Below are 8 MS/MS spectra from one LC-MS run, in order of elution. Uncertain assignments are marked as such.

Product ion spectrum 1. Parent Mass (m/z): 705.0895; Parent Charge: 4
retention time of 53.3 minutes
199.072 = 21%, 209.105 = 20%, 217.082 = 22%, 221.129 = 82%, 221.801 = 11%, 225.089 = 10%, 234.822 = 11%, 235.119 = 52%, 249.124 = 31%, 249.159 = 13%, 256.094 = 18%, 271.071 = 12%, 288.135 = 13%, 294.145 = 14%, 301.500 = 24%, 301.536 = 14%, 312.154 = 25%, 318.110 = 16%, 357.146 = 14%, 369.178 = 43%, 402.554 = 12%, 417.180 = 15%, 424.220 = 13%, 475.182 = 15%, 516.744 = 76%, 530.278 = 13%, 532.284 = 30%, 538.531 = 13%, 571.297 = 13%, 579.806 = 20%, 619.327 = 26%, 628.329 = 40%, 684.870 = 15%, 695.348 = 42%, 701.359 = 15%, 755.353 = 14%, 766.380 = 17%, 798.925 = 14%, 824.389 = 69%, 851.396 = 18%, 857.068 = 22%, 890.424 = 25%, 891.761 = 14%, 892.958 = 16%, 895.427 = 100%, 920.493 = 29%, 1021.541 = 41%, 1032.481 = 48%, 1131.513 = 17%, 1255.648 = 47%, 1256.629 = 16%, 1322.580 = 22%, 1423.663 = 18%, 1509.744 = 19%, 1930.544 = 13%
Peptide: FTGSEIASRFPDFDTIHAEYTGQRA as its M+1 isotope - 90%
Cleavages seen: 7 of 24
Interpreted peaks: 895.427 y8 | 221.129 a2 | 516.744 y9 2+ | 824.389 y7 | 1032.481 y9 | 695.348 y6 | 249.124 b2 | 532.284 y5 | 890.424 y24 3+ | 475.182 internal PDFD | 288.135 b3-H2O

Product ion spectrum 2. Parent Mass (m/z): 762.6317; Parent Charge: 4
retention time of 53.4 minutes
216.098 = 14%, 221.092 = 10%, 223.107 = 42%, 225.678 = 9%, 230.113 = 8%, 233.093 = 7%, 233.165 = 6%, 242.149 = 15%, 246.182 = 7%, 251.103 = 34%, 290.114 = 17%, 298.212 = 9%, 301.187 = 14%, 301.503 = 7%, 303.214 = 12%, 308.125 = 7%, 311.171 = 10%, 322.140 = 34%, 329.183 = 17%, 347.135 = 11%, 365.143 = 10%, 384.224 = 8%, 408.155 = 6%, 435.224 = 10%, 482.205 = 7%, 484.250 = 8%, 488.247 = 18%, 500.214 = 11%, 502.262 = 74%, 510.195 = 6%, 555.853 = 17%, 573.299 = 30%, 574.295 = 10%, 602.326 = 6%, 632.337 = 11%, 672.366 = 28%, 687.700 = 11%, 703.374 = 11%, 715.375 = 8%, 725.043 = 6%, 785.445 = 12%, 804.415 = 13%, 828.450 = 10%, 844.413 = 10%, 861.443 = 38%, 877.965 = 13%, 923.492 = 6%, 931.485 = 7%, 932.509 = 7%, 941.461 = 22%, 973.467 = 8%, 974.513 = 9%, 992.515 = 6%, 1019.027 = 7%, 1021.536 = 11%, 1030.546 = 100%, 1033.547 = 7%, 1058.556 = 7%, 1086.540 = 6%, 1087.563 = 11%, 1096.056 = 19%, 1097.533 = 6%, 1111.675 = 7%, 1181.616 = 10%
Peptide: GSYGYSAGLMPTSFRPGETLIGTAAEEKR as its M+1 isotope - 90%
Cleavages seen: 11 of 28
Interpreted peaks: 1030.546 y19 2+ | 861.443 y8 | 322.140 internal YSA | 1096.056 y20 2+ | 329.183 internal SAGL | 290.114 b3-H2O | 242.149 internal AGL | 216.098 internal SAG | 804.415 y7 | 303.214 y2 | 632.337 y5 | 1087.563 y20-NH3 2+ | 1021.536 y19-H2O 2+ | 347.135 b4-H2O | 703.374 y6 | 365.143 b4 | 844.413 y8-NH3 | 974.513 y9 | 230.113 internal GTA | 308.125 b3 | 931.485 y17 2+ | 510.195 b5-H2O

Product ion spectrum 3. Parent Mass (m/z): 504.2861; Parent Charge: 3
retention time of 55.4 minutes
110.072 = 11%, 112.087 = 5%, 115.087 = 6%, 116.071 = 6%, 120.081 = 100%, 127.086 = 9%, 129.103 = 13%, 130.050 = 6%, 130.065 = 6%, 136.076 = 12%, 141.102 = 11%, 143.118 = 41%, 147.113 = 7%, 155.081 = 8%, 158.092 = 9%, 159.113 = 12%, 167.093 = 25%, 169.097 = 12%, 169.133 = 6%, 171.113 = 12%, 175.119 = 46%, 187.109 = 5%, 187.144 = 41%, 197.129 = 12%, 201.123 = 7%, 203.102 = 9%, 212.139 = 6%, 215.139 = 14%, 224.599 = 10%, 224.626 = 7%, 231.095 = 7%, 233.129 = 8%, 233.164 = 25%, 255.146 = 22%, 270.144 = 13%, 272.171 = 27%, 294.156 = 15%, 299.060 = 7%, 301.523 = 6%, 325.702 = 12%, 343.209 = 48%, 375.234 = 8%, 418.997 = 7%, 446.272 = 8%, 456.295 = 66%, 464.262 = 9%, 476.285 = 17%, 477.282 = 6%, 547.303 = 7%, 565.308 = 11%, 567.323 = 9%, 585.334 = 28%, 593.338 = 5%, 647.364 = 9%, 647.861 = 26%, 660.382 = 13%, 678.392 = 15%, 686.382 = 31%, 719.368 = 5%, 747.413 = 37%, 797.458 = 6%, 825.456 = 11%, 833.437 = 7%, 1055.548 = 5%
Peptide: GIVH[Carbamidomethyl]TLFTEIAPR - 60%; or [Carbamidomethyl]-GIVHTLFTEIAPR - 10%; or other - 30%
These differ only in where the modification sits.
Interpreted peaks for the first candidate: 120.081 F immonium | 456.295 y4 | 343.209 y3 | 175.119 y1 | 143.118 a2 | 187.144 internal TL-CO | 686.382 y6 | 585.334 y5 | 272.171 y2 | 255.146 y2-NH3 | 294.156 internal VH[Carbamidomethyl] | 678.392 b6 | 215.139 internal TL | 660.382 b6-H2O | 171.113 b2 | 197.129 internal TL-H2O | 169.097 internal AP | 565.308 b5 | 825.456 b7 | 110.072 H immonium | 141.102 internal AP-CO | 464.262 b4 | 158.092 y1-NH3 | 567.323 y5-H2O | 203.102 internal TE-CO | 231.095 internal TE | 547.303 b5-H2O | 112.087 R-NH3 immonium | 1055.548 b9

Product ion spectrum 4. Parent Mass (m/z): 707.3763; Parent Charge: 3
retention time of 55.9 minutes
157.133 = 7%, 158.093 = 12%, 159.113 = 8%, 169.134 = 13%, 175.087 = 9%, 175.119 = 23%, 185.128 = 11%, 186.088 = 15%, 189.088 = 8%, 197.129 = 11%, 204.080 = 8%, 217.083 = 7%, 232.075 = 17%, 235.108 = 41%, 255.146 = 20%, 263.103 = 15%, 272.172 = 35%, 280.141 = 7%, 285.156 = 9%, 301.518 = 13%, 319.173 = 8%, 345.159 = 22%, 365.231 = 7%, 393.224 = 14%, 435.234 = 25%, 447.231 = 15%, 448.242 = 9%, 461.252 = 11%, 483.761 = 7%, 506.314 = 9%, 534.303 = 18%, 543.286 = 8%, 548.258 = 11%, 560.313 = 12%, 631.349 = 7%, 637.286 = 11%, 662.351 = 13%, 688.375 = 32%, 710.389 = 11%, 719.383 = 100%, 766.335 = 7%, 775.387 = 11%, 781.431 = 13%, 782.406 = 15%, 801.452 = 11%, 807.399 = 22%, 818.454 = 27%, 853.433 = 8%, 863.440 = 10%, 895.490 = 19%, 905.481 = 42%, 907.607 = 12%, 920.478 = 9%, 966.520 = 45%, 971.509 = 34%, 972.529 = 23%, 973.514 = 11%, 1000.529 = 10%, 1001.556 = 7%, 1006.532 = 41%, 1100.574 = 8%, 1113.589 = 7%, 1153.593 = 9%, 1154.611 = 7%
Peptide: IAAHLGFANAFTSVGQVYPR as its M+1 isotope - 99%
Cleavages seen: 16 of 19
Interpreted peaks: 719.383 y6 | 966.520 b10 | 905.481 y8 | 1006.532 y9 | 272.172 y2 | 818.454 y7 | 435.234 y3 | 175.119 y1 | 807.399 y15 2+ | 255.146 y2-NH3 | 895.490 b9 | 534.303 y4 | 186.088 internal AN | 393.224 b4 | 662.351 y5 | 781.431 b8 | 158.093 y1-NH3 | 710.389 b7 | 185.128 b2 | 1153.593 y10 | 506.314 b5 | 448.242 b9 2+ | 285.156 internal VGQ | 189.088 internal TS | 483.761 b10 2+ | 365.231 a4 | 280.141 internal AAH | 157.133 a2 | 1113.589 b11

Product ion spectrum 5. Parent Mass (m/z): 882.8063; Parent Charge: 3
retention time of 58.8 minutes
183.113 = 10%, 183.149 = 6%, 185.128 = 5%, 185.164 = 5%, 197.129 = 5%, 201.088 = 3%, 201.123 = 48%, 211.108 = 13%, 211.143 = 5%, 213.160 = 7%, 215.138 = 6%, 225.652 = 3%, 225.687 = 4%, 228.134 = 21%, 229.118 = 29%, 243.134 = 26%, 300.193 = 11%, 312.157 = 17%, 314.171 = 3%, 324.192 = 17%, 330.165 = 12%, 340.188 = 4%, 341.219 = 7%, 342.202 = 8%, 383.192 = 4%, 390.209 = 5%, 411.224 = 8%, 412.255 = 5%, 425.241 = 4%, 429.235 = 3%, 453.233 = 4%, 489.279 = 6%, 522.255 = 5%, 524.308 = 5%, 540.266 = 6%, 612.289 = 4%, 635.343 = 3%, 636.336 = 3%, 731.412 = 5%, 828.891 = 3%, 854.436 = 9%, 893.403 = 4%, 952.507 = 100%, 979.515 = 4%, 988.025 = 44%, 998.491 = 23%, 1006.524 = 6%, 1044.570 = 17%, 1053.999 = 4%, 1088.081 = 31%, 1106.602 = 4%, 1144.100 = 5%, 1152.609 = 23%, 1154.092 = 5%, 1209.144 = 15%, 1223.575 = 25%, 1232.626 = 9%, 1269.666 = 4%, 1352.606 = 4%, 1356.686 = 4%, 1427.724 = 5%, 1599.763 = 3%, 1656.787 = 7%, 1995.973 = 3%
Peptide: EVLESLAPVFTARPEYAQAGIVER as its M+1 isotope - 90%
Cleavages seen: 9 of 23
Interpreted peaks: 952.507 y17 2+ | 201.123 a2 | 988.025 y18 2+ | 1088.081 y20 2+ | 229.118 b2 | 243.134 internal LE | 1152.609 y21 2+ | 324.192 b3-H2O | 1044.570 y19 2+ | 312.157 internal LES-H2O | 1209.144 y22 2+ | 211.108 b2-H2O | 330.165 internal LES | 1232.626 y11 | 854.436 y15 2+ | 342.202 b3 | 341.219 internal AGIV | 213.160 internal VL | 1006.524 y9 | 540.266 b5-H2O | 215.138 internal LE-CO | 197.129 internal PV | 185.164 internal VL-CO | 185.128 internal LA | 1144.100 y21-NH3 2+ | 979.515 y18-NH3 2+ | 453.233 b4-H2O | 314.171 y6-NH3 2+ | 429.235 internal VLES

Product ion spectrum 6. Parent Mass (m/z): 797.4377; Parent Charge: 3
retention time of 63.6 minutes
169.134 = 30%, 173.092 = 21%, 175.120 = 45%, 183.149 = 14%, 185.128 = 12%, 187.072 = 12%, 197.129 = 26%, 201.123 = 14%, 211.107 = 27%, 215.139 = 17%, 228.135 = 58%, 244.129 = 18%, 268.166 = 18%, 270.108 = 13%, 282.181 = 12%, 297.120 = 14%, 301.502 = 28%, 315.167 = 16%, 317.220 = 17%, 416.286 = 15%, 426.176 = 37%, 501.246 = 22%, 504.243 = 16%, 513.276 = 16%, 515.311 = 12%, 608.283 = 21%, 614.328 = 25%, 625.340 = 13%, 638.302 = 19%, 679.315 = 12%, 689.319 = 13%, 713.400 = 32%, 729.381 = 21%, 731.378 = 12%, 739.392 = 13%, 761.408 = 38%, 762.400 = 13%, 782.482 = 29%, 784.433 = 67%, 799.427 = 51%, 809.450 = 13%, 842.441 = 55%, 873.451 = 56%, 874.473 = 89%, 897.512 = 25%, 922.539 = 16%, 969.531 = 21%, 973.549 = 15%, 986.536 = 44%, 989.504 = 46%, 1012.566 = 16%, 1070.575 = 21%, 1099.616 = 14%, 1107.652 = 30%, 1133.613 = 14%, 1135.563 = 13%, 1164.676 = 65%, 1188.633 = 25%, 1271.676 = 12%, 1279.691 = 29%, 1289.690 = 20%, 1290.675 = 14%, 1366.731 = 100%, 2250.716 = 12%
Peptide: KAM[Oxidation]LNDIAILTGGTVISEEVGLK as its M+2 isotope - 90%
Cleavages seen: 10 of 22
Interpreted peaks: 874.473 y8 | 873.451 b8 | 986.536 b9 | 761.408 y7 | 1188.633 y12 | 1289.690 y13 | 317.220 y3 | 315.167 internal GGTV | 1012.566 y20-H2O 2+ | 922.539 b9-CH4SO | 973.549 y9 | 416.286 y4 | 1099.616 b10 | 809.450 b8-CH4SO | 689.319 b6 | 1271.676 y13-H2O

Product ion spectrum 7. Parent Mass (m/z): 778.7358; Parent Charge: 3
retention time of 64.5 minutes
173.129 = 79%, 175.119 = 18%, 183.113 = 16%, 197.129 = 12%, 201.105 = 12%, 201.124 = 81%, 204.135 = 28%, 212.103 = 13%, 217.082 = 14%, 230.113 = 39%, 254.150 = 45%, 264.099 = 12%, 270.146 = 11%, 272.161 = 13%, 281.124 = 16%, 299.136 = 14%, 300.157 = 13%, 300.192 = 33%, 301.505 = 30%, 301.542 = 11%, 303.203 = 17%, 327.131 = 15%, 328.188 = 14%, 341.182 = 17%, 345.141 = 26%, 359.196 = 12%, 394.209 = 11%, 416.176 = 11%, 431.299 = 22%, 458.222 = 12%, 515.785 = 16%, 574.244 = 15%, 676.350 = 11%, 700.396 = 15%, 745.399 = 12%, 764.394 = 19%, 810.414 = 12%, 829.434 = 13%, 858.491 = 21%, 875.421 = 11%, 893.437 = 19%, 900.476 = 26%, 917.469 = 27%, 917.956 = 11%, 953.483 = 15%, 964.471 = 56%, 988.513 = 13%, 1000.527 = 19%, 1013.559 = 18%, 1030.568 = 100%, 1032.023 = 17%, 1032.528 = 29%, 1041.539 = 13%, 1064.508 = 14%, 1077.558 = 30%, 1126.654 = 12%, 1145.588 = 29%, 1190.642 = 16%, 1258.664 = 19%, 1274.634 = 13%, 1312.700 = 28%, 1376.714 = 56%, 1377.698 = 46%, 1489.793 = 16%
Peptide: ASISAADTQIGELIAEAM[Oxidation]DKVGK - 99%
Cleavages seen: 13 of 22
Cleavage: one end was not made by the enzyme
Interpreted peaks: 1376.714 y13 | 964.471 y9 | 254.150 b3-H2O | 230.113 internal SAA | 1077.558 y10 | 1032.528 y20 2+ isotope | 204.135 y2 | 917.469 y17 2+ | 345.141 internal DTQ | 900.476 y9-CH4SO | 431.299 y4 | 764.394 y7 | 893.437 y8 | 1013.559 y10-CH4SO | 1032.023 y20 2+ | 341.182 b4-H2O | 303.203 y3 | 1489.793 y14 | 1190.642 y11 | 700.396 y7-CH4SO | 327.131 internal DTQ-H2O | 212.103 internal SAA-H2O | 988.513 y19 2+ | 272.161 b3 | 300.157 internal IGE | 458.222 internal DTQI | 359.196 b4 | 745.399 y14 2+ | 1126.654 y11-CH4SO | 875.421 y8-H2O | 416.176 internal ADTQ

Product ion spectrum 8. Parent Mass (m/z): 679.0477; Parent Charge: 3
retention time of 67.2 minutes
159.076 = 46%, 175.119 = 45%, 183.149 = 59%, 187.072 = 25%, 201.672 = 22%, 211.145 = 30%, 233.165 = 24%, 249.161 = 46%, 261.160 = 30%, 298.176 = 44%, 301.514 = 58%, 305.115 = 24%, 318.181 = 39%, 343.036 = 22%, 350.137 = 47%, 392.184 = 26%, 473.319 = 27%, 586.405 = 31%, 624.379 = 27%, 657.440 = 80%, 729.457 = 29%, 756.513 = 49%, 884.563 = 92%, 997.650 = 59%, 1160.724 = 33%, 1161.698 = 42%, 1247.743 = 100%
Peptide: DAYLDPISYLQVALLK[Carbamidomethyl]R - 75%; or other - 25%
Interpreted peaks: 1247.743 y10 | 884.563 y7 | 657.440 y5 | 183.149 internal PI-CO | 997.650 y8 | 756.513 y6 | 350.137 b3 | 159.076 a2 | 175.119 y1 | 298.176 internal PIS | 1160.724 y9 | 586.405 y4 | 211.145 internal PI | 729.457 y12 2+ | 473.319 y3 | 624.379 y10 2+ | 392.184 internal YLD | 187.072 b2

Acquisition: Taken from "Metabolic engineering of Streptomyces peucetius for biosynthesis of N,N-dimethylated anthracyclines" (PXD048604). Sample organism: Streptomyces peucetius subsp. caesius. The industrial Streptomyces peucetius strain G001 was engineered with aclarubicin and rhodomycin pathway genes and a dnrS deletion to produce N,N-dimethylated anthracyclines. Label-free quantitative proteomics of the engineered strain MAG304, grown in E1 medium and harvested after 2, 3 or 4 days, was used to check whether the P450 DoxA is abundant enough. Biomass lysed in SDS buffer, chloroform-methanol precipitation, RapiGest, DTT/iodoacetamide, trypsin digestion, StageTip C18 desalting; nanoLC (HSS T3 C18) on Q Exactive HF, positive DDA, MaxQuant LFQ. Enzyme: trypsin. Acquired on Q Exactive HF with HCD.